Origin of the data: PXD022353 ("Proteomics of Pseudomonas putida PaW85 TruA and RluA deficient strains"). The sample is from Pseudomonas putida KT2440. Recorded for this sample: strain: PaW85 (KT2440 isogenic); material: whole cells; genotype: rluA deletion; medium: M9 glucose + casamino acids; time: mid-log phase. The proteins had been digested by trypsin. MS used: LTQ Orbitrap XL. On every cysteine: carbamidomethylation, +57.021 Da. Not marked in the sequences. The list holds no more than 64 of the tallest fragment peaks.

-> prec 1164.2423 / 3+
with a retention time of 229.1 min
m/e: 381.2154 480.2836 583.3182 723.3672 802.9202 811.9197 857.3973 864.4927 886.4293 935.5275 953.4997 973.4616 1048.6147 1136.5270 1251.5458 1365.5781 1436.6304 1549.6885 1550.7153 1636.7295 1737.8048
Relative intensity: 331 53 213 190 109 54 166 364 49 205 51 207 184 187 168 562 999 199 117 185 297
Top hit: ERPSLPAIALTTDSSTLTSIANDYSYNEVFSK 85%; else ERPSLPAIALTTDSSTITSIANDYSYNEVFSK 15%
The I/L forms fit the peaks equally well.
Modifications: none; Formula: C153H240N38O55; Explained intensity: 87%; Backbone bonds with an ion: 15 of 31; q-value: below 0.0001; Protein: Phosphoheptose isomerase (gmhA, A5W8R3); Protein's organism: Pseudomonas putida; Precursor neutral mass: 3489.705 Da
What each peak is, taking the likeliest candidate: {"381.22": "y3 +FSK", "480.28": "y4 +V", "723.37": "y6 +NE", "886.43": "y7 +Y", "973.46": "y8 +S", "1136.53": "y9 +Y", "1251.55": "y10 +D", "1365.58": "y11 +N", "1436.63": "y12 +A", "1636.73": "y14 +SI", "1737.80": "y15 +T", "583.32": "b5", "864.49": "b8 +PAI", "935.53": "b9 +A", "1048.61": "b10 +L", "811.92": "b16-18^2"}